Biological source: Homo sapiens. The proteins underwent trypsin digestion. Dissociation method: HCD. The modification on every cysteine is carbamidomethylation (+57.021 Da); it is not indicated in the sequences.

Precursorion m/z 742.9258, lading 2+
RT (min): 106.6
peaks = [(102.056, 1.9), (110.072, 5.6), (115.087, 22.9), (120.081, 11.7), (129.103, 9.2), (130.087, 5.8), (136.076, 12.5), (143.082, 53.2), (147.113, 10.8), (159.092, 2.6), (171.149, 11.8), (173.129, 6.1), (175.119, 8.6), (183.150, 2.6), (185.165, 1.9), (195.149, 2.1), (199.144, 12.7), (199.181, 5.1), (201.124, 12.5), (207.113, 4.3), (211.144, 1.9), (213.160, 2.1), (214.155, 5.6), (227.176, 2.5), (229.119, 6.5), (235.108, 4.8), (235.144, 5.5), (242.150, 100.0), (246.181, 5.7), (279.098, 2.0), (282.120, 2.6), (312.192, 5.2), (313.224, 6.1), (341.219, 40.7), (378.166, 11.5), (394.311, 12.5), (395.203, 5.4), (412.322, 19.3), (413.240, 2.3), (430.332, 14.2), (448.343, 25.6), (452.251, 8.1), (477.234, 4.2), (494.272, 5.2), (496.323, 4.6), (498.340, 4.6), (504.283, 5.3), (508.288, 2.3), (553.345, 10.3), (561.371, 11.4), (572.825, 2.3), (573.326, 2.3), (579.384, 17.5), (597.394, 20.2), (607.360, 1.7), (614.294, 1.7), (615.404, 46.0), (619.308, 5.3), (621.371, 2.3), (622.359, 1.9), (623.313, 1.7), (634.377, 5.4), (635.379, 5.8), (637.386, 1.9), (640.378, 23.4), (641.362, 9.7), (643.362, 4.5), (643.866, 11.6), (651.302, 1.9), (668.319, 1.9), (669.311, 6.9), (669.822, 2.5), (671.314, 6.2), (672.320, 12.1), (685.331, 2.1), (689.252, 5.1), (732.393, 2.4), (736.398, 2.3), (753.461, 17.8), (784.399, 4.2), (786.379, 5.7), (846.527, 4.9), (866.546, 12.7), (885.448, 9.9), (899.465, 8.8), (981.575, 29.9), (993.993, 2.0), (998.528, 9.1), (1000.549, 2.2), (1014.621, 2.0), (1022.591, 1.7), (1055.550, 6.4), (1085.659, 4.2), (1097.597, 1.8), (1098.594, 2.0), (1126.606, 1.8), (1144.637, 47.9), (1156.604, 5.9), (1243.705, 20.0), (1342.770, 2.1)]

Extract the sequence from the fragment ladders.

Given a precursor m/z of 742.9258 and a charge of 2+, the neutral mass equals 1483.837 Da.

For the y series, read from the C-terminus and start from water plus a proton (19.018):
y1 147.113: +128.095 = K
y2 246.181: +99.068 = V
y4 496.323: +250.142 = perhaps H + L/I (order unknown)
y5 553.345: +57.022 = G
y6 640.378: +87.033 = S
y7 753.461: +113.083 = L/I
y8 866.546: +113.085 = L/I
y9 981.575: +115.029 = D
y10 1144.637: +163.062 = Y
y11 1243.705: +99.068 = V
y12 1342.770: +99.065 = V
Difference between MH+ and the last y ion: 142.07 = tentatively A + A

In the b series, reading runs from the N-terminus and begins at a proton (1.007):
b? 143.082: +142.075 = tentatively A + A
b? 242.150: +99.068 = V
b? 341.219: +99.069 = V
b? 504.283: +163.064 = Y
b? 619.308: +115.025 = D
b? 732.393: +113.085 = L/I

What the steps support is (142.075 Da)VVYDLLSG(250.142 Da)VK; they leave the rest open. I and L are not distinguished.

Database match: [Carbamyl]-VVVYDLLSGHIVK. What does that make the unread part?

142.075 Da is [Carbamyl]-V, whose residues add up to 142.074.
250.142 Da is HI, whose residues add up to 250.143.
Total: 1483.840 Da calculated, 1483.837 Da from the precursor.

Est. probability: 0.99
Annotated peaks: y1 (147.113) | y2 (246.181) | y4 (496.323) | y5 (553.345) | y6 (640.378) | y7 (753.461) | y8 (866.546) | y9 (981.575) | y10 (1144.637) | y10²⁺ (572.825) | y11 (1243.705) | y11²⁺ (622.359) | y12 (1342.770) | b1 (143.082) | b2 (242.150) | b3 (341.219) | b4 (504.283) | b5 (619.308) | b6 (732.393) | y1-H2O (129.103) | y1-NH3 (130.087) | a1 (115.087) | a2 (214.155) | a3 (313.224) | int VV-CO (171.149) | int LS-CO (173.129) | int IV-CO (185.165) | int VV (199.144) | int LL-CO (199.181) | int LS (201.124) | int IV (213.160) | int LL (227.176) | int DL (229.119) | int YD (279.098) | int SGH (282.120) | int VYD (378.166) | int LSGH (395.203) | int VVYD (477.234) | imm. H (110.072) | imm. Y (136.076) | y10²⁺ 13C (573.326)